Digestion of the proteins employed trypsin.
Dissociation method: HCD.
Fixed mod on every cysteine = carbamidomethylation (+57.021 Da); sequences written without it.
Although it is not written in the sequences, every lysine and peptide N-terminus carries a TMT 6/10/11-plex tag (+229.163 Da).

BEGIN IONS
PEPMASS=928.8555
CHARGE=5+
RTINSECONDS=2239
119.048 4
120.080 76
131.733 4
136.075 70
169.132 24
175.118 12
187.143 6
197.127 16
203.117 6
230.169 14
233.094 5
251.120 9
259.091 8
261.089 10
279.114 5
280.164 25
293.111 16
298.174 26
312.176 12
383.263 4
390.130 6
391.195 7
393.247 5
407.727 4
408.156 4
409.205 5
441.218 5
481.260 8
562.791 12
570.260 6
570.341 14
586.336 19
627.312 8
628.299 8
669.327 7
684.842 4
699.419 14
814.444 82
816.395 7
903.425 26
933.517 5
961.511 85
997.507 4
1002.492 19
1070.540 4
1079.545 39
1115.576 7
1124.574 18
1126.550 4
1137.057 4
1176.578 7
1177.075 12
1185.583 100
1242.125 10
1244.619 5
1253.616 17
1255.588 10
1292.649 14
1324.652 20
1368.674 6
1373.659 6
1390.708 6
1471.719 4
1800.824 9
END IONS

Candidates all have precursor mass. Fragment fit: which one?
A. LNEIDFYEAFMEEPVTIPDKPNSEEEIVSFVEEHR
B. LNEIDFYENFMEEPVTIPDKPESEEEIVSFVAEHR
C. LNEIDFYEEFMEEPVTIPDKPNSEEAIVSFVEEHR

Answer: A, LNEIDFYEAFMEEPVTIPDKPNSEEEIVSFVEEHR.

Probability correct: 0.99
Ion assignments: 120.080 is Imm-F, 136.075 is Imm-Y, 169.132 is int. PV-CO, 175.118 is y1, 197.127 is int. PV, 230.169 is whole tag, 233.094 is int. ME-CO, 251.120 is int. FM-CO, 259.091 is int. EE, 261.089 is int. ME, 279.114 is int. FM, 280.164 is int. PVT-H2O, 293.111 is int. YE, 298.174 is int. PVT, 312.176 is y2, 390.130 is int. MEE, 408.156 is int. FME, 441.218 is y3, 570.260 is y4, 570.341 is int. PDK, 586.336 is b3, 669.327 is y5, 699.419 is b4, 814.444 is b5, 816.395 is y6, 903.425 is y7, 933.517 is a6, 961.511 is b6, 1002.492 is y8, 1070.540 is y16-H2O++, 1079.545 is y16++, 1115.576 is y9, 1124.574 is b7, 1137.057 is y17++, 1176.578 is y18-H2O++, 1177.075 is y18-NH3++, 1185.583 is y18++, 1242.125 is y19++, 1244.619 is y10, 1253.616 is b8, 1292.649 is y20++, 1324.652 is b9, 1373.659 is y11, 1390.708 is y22++, 1471.719 is b10, 1800.824 is y15